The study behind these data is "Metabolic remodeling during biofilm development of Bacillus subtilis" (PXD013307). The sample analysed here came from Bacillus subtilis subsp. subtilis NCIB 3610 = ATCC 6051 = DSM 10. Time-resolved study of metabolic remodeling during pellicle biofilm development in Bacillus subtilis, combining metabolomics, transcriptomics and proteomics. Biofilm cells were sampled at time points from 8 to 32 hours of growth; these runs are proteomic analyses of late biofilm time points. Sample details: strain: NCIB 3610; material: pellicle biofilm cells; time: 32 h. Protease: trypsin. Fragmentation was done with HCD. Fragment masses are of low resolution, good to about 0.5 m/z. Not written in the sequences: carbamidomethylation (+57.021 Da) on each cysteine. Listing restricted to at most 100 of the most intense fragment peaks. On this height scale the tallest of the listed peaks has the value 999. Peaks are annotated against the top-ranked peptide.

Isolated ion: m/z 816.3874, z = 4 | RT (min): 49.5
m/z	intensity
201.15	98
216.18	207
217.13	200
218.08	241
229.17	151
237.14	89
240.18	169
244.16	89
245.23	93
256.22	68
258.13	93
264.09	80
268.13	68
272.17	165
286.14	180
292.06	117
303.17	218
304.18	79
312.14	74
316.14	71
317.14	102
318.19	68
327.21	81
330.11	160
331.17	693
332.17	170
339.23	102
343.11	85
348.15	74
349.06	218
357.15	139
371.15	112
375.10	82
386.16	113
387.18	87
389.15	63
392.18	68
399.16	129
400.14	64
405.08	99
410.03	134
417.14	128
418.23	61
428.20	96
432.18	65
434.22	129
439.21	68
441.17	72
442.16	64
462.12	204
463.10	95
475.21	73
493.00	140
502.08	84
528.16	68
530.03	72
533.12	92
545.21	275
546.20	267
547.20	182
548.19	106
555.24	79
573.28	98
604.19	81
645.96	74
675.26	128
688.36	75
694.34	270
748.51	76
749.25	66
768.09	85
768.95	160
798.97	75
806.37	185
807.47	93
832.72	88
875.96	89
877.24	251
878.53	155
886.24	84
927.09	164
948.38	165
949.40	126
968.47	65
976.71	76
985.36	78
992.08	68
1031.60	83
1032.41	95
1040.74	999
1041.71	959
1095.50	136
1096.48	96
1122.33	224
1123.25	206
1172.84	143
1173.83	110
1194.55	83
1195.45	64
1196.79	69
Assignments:
y2-NH3+ 286.14
y2+ 303.17
b3+ 331.17
y3+ 432.18
y7++ 439.21
b4+ 462.12
y4-H2O+ 528.16
y4+ 546.20
y5+ 675.26
y6+ 806.37
y6+ iso1 807.47
y15++ 875.96
y7+ 877.24
y8+ 948.38
y8+ iso1 949.40
b18-H2O++ 968.47
y17++ 992.08
y18-H2O++ or y27+++ 1031.60
y18++ 1040.74
y9+ 1095.50
y9+ iso1 1096.48
y20++ 1172.84
y10+ 1194.55
y10+ iso1 1195.45
Best match: IGCMIAATTTYPMTSKPEDVFAAMENERK
Conf.: 99%
Could also be: none close
Molecular formula: C139H224N36O46S4
Calculated mass: 3261.5178 Da
Intensity explained: 33%
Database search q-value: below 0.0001
Protein: Aryl-phospho-beta-D-glucosidase BglH (bglH, P40740)
Neutral mass: 3261.520 Da